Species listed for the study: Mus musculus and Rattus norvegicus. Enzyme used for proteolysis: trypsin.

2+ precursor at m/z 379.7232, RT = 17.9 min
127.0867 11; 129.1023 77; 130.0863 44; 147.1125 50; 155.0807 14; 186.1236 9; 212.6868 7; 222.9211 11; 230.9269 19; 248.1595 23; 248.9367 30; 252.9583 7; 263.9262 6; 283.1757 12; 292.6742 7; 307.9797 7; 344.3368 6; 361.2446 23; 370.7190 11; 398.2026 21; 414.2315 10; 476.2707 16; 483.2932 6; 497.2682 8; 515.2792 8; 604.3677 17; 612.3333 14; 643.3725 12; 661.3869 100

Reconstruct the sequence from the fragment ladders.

Precursor m/z 379.7232, charge 2+, neutral mass 757.432 Da.

Reading the y ions from the C-terminus, with water plus a proton (19.018) as the start:
y1 147.1125: +128.0947 = K
y2 248.1595: +101.0470 = T
y3 361.2446: +113.0851 = L/I
y4 476.2707: +115.0261 = D
y5 604.3677: +128.0970 = K
y6 661.3869: +57.0192 = G
Delta (MH+ - last y): 97.05 = P

From a start of one proton (1.007), the b ions read from the N-terminal end:
b2 155.0807: +154.0734 = a gap that may be G + P (this step gives no order)
b3 283.1757: +128.0950 = K
b4 398.2026: +115.0269 = D
b6 612.3333: +214.1307 = a gap that may be L/I + T (this step gives no order)
From the last b ion up to MH+ less water: 128.10 = K

PGKDLTK, calculated mass 757.433 Da, is the peptide that was matched. The ladders do not distinguish L from I.

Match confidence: 99%
Fragment matches:
m/z 127.0867: a2
m/z 129.1023: y1-H2O
m/z 130.0863: y1-NH3
m/z 147.1125: y1
m/z 155.0807: b2
m/z 186.1236: GK internal
m/z 248.1595: y2
m/z 283.1757: b3
m/z 361.2446: y3
m/z 370.7190: precursor-H2O²⁺
m/z 398.2026: b4
m/z 414.2315: GKDL internal
m/z 476.2707: y4
m/z 604.3677: y5
m/z 612.3333: b6
m/z 643.3725: y6-H2O
m/z 661.3869: y6